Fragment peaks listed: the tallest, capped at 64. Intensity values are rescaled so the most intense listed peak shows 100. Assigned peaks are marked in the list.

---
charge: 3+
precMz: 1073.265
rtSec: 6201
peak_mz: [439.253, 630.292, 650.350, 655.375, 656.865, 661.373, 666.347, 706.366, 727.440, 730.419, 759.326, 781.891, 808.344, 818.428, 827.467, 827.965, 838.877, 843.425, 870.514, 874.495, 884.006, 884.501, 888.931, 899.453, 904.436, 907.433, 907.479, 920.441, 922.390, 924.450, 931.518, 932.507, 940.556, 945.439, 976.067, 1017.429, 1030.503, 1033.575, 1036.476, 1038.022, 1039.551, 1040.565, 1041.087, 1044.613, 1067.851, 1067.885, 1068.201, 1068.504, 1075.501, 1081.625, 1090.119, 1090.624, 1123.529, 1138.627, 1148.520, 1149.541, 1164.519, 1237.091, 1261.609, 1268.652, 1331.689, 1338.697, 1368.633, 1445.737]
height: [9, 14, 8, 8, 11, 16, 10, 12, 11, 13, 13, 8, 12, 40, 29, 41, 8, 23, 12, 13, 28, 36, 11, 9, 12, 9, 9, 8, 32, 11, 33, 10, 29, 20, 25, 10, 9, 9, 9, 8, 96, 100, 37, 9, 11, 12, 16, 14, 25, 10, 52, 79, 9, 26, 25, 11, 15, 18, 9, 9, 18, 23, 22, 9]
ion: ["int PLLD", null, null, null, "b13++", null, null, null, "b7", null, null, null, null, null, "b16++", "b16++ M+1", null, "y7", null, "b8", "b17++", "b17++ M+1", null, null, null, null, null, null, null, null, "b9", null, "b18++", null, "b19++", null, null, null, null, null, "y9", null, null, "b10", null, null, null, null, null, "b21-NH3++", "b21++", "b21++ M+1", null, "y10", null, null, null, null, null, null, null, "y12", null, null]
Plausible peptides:
* KLSEGVIFGIGNPLLDIIAEVPVSFLEGYK [high, 90%]
Modifications: none | Formula: C152H241N33O43 | Calculated monoisotopic mass: 3216.7686 Da | Residues the ladder does not order: K1-I7, G11-P13, L14-D16, P22-V23, S24-K30

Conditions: Organism of origin: Adineta vaga. Sample details: material: whole animal soluble protein extract. Enzyme: trypsin. MS instrument: timsTOF Pro.